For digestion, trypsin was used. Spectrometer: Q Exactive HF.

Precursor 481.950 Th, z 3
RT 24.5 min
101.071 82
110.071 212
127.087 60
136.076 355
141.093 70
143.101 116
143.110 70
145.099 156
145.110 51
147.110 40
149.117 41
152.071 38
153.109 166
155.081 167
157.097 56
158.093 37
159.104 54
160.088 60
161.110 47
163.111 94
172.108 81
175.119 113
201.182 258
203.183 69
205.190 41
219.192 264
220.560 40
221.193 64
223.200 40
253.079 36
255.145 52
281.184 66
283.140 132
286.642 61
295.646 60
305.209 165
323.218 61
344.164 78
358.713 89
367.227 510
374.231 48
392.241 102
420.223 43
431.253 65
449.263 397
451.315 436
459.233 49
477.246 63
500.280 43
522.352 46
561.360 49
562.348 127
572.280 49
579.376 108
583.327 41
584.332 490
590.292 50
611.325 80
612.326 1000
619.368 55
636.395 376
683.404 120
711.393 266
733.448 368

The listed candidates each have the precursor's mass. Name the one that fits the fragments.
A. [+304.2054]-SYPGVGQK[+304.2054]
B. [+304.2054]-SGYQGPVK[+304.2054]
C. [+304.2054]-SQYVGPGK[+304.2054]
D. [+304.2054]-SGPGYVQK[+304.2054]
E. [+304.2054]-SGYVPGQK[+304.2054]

E, i.e. [+304.2054]-SGYVPGQK[+304.2054]. Matched fragment ions of the b and y series: 4 for A, 4 for B, 2 for C, 4 for D and 9 for E.

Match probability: 0.99
Assigned peaks:
ion	m/z
b(3)	612.326
y(4)²⁺	367.227
a(3)	584.332
y(1)	451.315
b(2)	449.263
y(3)	636.395
y(4)	733.448
imm. Y	136.076
b(4)	711.393
PG internal	155.081
tag ion	305.209
PGQ internal	283.140
y(2)-NH3	562.348
y(2)	579.376
b(1)	392.241
y(4)-NH3²⁺	358.713
imm. Q	101.071
b(2)-H2O	431.253
PG-CO internal	127.087
y(3)-NH3	619.368
y(2)-H2O	561.360